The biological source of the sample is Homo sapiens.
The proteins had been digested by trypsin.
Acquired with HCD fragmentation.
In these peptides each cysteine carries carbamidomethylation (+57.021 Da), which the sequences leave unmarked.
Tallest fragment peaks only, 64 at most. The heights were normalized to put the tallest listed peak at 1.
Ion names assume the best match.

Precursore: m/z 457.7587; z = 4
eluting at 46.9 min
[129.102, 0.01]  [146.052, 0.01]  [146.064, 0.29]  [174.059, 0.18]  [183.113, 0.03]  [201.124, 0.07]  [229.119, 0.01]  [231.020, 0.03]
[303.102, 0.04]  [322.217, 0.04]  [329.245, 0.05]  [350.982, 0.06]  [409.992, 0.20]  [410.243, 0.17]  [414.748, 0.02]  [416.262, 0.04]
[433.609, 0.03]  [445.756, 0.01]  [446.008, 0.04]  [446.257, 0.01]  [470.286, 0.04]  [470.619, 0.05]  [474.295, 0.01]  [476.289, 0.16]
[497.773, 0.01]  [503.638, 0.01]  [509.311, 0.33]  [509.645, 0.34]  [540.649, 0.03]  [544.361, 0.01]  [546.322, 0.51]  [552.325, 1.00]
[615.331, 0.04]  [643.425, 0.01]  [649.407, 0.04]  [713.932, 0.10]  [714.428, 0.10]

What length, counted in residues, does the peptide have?
Number of residues: 14.

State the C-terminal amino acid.
Arginine (R).

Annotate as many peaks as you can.
416.26  y3 +LQR
544.36  y4 +K
643.43  y5 +V
322.22  y5++
649.41  y10++
713.93  y11++ +E
476.29  y11+++
509.31  y12+++ +V
552.33  y13+++ +E
174.06  b1 +[+42.0106]-M
303.10  b2 +E
146.06  a1
201.12  internal-EV-CO
229.12  internal-EV
509.65  y12+++ 13C
714.43  y11++ 13C

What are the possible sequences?
[+42.0106]-MEVEQLRKEVKLQR (secure, 99%)

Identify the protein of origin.
Guanine nucleotide-binding protein G(I)/G(S)/G(O) subunit gamma-11 (GNG11, P61952), residues 17 to 30.

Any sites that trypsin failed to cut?
Cleavage did not occur after R7, K8 and K11; the total is 3.

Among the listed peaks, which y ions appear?
y3, y4, y5, y10, y11, y12 and y13.

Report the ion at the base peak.
m/z 552.325 is labelled y13+++, which refers to the last 13 residues (EVEQLRKEVKLQR), charge 3+.